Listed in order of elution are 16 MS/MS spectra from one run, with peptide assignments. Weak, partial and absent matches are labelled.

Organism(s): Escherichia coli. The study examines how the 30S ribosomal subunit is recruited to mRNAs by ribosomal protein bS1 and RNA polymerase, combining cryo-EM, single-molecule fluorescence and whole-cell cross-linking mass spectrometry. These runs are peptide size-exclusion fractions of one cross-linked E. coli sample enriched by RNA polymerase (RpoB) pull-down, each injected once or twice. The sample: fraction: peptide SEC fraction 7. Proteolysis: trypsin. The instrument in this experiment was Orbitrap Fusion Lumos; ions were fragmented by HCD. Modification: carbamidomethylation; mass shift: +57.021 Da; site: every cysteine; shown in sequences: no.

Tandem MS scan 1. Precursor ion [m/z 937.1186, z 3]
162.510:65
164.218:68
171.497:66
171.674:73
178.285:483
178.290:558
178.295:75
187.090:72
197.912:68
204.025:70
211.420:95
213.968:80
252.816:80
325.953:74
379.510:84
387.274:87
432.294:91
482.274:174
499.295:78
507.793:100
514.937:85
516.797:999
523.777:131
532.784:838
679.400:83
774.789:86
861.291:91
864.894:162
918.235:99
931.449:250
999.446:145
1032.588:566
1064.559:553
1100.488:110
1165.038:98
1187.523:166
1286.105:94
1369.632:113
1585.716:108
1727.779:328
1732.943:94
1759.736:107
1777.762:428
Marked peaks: none
Likeliest peptide: no peptide assigned

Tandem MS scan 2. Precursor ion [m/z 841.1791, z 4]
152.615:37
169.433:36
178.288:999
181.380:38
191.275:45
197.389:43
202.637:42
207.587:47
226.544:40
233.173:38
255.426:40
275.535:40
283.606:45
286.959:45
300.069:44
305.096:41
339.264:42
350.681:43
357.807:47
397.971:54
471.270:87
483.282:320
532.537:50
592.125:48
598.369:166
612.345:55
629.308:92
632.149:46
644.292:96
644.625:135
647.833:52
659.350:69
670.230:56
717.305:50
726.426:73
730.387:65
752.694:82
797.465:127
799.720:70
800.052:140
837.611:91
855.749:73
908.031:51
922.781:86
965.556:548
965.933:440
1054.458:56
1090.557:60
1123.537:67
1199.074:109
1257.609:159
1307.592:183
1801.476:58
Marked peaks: none
Likeliest peptide: no peptide assigned

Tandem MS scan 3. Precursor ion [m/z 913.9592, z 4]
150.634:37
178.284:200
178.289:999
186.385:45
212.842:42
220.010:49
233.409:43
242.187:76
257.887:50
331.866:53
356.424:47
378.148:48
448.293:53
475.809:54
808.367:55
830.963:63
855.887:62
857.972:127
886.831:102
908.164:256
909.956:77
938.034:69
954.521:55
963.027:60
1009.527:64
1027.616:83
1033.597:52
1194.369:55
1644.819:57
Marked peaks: none
Likeliest peptide: unassigned

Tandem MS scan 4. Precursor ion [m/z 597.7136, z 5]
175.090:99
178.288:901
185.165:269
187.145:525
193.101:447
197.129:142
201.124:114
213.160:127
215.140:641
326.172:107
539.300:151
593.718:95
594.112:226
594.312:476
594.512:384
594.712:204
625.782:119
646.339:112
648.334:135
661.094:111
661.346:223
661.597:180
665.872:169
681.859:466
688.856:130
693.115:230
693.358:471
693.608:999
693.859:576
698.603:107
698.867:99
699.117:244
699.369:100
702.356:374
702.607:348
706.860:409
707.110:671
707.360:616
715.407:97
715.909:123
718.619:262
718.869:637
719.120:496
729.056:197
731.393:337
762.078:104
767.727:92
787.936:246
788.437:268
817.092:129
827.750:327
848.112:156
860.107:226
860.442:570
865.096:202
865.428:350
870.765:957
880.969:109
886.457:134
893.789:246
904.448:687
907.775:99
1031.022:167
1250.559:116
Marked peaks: none
Likeliest peptide: no confident match

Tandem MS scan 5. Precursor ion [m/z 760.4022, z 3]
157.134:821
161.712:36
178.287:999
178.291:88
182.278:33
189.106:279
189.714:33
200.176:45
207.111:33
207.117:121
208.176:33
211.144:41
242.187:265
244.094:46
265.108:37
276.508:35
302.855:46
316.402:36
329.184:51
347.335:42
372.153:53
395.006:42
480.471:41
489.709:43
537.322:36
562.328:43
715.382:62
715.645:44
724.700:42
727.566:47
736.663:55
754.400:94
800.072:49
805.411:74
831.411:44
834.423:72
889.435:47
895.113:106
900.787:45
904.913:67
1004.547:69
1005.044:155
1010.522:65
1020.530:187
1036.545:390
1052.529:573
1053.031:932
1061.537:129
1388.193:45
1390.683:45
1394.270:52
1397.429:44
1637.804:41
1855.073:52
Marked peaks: none
Likeliest peptide: none found

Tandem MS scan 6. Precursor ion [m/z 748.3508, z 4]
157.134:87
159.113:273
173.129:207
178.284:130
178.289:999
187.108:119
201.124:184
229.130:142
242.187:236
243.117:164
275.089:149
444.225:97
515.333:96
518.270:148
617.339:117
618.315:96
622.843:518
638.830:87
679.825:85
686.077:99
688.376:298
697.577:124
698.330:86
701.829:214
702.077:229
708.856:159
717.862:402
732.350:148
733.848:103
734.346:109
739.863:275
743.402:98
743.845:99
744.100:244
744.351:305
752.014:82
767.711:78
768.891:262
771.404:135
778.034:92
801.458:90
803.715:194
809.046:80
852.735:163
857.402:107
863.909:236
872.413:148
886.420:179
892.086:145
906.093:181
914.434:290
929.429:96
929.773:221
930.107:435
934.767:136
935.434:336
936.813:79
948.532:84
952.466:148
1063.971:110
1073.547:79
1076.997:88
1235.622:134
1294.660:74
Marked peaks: none
Likeliest peptide: unknown

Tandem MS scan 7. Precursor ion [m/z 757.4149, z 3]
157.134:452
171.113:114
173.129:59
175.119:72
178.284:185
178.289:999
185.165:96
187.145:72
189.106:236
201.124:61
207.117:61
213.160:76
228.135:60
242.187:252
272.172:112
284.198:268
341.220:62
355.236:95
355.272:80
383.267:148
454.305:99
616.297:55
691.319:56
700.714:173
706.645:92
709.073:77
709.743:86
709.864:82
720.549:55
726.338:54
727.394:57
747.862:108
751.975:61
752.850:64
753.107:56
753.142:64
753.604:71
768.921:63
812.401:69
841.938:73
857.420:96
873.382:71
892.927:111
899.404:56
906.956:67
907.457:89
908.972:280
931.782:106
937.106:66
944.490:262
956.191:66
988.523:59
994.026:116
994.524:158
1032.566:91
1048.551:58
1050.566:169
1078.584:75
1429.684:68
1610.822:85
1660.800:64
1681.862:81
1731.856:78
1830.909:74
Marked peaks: none
Likeliest peptide: no peptide assigned

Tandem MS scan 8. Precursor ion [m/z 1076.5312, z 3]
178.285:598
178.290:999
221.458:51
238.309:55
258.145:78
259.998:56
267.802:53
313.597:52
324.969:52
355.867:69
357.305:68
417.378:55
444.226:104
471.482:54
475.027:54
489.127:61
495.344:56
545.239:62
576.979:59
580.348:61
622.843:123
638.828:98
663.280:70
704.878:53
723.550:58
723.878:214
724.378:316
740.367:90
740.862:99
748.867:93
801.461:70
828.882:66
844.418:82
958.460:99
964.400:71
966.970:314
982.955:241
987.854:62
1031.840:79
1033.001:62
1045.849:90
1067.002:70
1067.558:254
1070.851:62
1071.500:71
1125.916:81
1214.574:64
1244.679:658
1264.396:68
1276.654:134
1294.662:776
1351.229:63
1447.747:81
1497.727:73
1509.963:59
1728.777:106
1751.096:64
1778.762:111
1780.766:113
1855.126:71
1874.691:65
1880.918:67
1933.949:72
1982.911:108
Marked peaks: none
Likeliest peptide: no peptide assigned

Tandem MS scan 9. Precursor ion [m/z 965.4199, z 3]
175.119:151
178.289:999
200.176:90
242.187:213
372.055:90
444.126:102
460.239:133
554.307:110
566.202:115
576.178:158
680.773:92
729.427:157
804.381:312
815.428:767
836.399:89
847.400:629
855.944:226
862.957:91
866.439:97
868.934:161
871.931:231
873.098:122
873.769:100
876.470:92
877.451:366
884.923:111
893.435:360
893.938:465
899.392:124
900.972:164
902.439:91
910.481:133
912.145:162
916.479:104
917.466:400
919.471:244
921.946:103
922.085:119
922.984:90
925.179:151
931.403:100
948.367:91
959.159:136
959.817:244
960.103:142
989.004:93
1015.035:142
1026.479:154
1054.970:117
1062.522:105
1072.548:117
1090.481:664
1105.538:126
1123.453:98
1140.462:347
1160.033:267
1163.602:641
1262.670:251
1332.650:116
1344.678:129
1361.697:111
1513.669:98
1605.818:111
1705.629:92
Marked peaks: none
Likeliest peptide: unidentified

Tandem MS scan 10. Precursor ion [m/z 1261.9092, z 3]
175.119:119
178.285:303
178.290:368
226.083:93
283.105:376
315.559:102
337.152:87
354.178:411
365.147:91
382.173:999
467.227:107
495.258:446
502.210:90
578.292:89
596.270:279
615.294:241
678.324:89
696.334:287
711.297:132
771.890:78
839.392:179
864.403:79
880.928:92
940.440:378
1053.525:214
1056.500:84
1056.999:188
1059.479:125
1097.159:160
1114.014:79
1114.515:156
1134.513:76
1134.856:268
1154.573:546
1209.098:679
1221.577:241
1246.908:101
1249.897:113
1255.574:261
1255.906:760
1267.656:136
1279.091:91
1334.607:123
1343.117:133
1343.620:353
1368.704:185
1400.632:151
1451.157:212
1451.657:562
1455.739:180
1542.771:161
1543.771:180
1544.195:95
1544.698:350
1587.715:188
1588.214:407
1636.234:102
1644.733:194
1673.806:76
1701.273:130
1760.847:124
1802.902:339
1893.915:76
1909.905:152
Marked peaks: none
Likeliest peptide: unidentified

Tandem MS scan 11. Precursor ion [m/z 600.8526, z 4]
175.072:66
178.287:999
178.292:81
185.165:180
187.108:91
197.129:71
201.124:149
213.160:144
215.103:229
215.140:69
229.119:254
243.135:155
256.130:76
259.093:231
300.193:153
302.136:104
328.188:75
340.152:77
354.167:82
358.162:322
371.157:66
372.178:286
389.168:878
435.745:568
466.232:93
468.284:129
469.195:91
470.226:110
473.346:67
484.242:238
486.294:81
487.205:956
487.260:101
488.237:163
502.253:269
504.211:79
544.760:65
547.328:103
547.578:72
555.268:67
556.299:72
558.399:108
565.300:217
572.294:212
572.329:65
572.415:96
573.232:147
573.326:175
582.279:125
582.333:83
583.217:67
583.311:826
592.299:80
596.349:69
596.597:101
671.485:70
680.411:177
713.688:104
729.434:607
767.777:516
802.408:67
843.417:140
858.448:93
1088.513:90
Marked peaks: none
Likeliest peptide: unidentified

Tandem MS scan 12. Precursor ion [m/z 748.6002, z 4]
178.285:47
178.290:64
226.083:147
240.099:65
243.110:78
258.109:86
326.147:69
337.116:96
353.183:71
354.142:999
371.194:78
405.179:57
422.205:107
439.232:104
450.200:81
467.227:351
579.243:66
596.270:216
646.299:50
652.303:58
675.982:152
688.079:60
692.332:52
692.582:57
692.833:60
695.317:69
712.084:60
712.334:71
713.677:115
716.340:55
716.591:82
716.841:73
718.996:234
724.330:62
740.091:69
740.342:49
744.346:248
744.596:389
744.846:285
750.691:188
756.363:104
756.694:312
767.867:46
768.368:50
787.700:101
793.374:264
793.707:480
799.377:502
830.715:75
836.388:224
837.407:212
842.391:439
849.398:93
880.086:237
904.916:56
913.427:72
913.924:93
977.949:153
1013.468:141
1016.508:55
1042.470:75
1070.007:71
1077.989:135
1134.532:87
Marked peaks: none
Likeliest peptide: unidentified

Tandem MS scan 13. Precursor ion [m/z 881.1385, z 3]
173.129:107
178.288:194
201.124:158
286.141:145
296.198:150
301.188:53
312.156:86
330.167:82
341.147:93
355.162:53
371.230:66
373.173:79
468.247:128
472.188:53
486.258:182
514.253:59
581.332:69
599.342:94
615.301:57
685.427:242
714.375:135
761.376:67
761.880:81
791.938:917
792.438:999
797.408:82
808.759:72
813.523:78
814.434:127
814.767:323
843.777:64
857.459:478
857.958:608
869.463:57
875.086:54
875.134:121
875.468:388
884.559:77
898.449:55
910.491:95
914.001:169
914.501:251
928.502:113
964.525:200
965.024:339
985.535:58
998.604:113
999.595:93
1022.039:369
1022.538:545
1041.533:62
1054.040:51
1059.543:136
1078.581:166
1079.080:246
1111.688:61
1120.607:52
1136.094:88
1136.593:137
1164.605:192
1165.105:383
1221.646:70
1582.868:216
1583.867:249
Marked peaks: 685.427: y7, 813.523: y8, 884.559: y9, 998.604: y10, 1111.688: y11, 1582.868: y15, 791.938: y15 2+, 857.459: y16 2+, 914.001: y17 2+, 964.525: y18 2+, 1022.039: y19 2+, 1078.581: y20 2+, 1136.094: y21 2+, 1164.605: y22 2+, 814.434: y23 3+, 201.124: b2, 371.230: b4, 486.258: b5, 599.342: b6, 714.375: b7, 928.502: b9, 1059.543: b10, 296.198: b3-H2O, 468.247: b5-H2O, 581.332: b6-H2O, 797.408: b8-H2O, 910.491: b9-H2O, 1041.533: b10-H2O, 173.129: a2, 875.134: parent-H2O 3+, 875.468: parent-NH3 3+, 286.141: internal LGD, 312.156: internal LDT-H2O, 330.167: internal LDT, 341.147: internal PQD, 373.173: internal SLGD, 472.188: internal MPQD, 792.438: y15 2+ 13C, 814.767: y23 3+ 13C, 857.958: y16 2+ 13C, 914.501: y17 2+ 13C, 965.024: y18 2+ 13C, 1022.538: y19 2+ 13C, 1079.080: y20 2+ 13C, 1136.593: y21 2+ 13C, 1165.105: y22 2+ 13C, 1583.867: y15 13C
Likeliest peptide: LSLGDLDTLMPQDMINAKPISAAVK (confidence 0.99)
Monoisotopic mass: 2640.3867 Da

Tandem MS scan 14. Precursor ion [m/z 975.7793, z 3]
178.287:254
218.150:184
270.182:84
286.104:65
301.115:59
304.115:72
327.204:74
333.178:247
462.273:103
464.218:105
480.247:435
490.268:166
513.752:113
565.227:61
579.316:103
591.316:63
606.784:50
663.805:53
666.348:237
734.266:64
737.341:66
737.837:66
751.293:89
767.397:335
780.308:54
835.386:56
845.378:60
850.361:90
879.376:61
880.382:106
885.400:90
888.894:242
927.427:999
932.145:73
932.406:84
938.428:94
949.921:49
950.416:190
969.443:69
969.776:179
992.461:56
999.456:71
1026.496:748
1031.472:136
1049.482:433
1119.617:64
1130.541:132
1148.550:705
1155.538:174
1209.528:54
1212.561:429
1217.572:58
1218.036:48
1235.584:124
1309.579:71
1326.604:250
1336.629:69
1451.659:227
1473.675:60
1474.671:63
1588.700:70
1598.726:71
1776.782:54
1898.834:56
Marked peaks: none
Likeliest peptide: unknown
Seems to contain ions of: GVLGYTEDDVVSTDFNGEVCTSVFDAK (3+, m/z 975.45): 218.150: y2, 270.182: b3, 327.204: b4, 333.178: y3, 480.247: y4, 490.268: b5, 579.316: y5, 591.316: b6, 666.348: y6, 767.397: y7, 835.386: b8, 927.427: y8, 950.416: b9, 1026.496: y9, 1049.482: b10, 1148.550: b11, 1155.538: y10, 1212.561: y11, 1235.584: b12, 1326.604: y12, 1336.629: b13, 1451.659: b14, 1473.675: y13, 1588.700: y14, 1598.726: b15, 1776.782: y16, 1898.834: b18

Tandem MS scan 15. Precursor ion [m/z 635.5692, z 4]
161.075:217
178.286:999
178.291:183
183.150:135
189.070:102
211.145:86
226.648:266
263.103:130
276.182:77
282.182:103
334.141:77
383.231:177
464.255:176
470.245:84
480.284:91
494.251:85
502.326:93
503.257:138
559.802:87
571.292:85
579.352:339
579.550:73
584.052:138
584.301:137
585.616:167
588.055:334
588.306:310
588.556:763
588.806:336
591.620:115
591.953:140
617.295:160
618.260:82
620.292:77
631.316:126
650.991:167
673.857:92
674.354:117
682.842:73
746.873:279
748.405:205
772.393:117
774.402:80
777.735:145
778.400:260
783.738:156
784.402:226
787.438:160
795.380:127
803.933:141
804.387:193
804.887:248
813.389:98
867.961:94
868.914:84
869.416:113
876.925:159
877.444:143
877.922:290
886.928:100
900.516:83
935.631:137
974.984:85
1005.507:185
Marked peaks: none
Likeliest peptide: no confident match

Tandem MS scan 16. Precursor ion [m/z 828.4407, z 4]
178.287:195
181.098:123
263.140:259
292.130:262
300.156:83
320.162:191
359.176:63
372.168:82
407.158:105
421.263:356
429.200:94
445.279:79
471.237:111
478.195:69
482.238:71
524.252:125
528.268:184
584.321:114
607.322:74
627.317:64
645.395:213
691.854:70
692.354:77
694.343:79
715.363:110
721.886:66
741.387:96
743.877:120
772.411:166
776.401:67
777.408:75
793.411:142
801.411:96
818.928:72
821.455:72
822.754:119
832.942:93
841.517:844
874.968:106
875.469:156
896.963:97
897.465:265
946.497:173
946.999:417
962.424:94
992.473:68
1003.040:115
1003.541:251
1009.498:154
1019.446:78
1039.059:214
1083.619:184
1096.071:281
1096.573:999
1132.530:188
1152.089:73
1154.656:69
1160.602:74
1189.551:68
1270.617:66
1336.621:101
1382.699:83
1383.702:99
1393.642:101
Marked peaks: none
Likeliest peptide: unassigned